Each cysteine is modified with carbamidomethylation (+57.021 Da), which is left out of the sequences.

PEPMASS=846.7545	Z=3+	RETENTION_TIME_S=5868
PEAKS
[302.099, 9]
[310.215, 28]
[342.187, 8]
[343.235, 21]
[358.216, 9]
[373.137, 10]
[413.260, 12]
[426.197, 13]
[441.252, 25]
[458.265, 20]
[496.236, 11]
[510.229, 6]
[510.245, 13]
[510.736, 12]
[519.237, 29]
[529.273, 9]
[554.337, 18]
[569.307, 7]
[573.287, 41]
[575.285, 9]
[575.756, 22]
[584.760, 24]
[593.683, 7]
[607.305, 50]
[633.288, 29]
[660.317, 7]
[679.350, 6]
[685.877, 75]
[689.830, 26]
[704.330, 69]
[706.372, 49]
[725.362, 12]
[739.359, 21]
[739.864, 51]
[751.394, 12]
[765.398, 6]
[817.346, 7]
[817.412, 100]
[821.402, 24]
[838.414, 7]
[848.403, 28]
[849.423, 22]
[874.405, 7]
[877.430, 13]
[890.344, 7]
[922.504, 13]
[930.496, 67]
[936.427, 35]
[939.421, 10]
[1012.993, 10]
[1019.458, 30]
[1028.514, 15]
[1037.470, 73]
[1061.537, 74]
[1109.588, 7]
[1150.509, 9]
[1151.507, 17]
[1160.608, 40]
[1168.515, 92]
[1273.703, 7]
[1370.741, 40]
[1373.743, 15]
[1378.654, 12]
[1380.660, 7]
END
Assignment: HGPLAMVDDTMPIVMIIMDDPVK
Probability: 0.99
Could also be: none
Mods: none; Calculated mass: 2537.2402 Da; Precursor error: +0.6 ppm; Backbone bonds with an ion: 15 of 22; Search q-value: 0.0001; Neutral mass: 2537.242 Da; Order not fixed by the main ion series: H1-M6, P21-K23
Annotated peaks: int PIV (310.215); int MPI (342.187); y_3+ (343.235); int MII (358.216); int MPIV (441.252); y_4+ (458.265); b_10-H2O++ (510.229); b_10++ (519.237); int PIVMI (554.337); y_5+ (573.287); b_11-H2O++ (575.756); b_11++ (584.760); b_6+ (607.305); b_12++ (633.288); y_12++ (685.877); b_13++ (689.830); y_6+ (704.330); b_7+ (706.372); b_14++ (739.359); y_13++ (751.394); y_7+ (817.412); b_8+ (821.402); y_8+ (930.496); b_9+ (936.427); b_10-H2O+ (1019.458); b_10+ (1037.470); y_9+ (1061.537); b_11-H2O+ (1150.509); y_10+ (1160.608); b_11+ (1168.515); y_11+ (1273.703); y_12+ (1370.741); b_13+ (1378.654)

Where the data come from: Organism of origin: Adineta vaga. Sample conditions: material: whole animal soluble protein extract. The enzyme used for digestion was trypsin. Spectrometer: timsTOF Pro.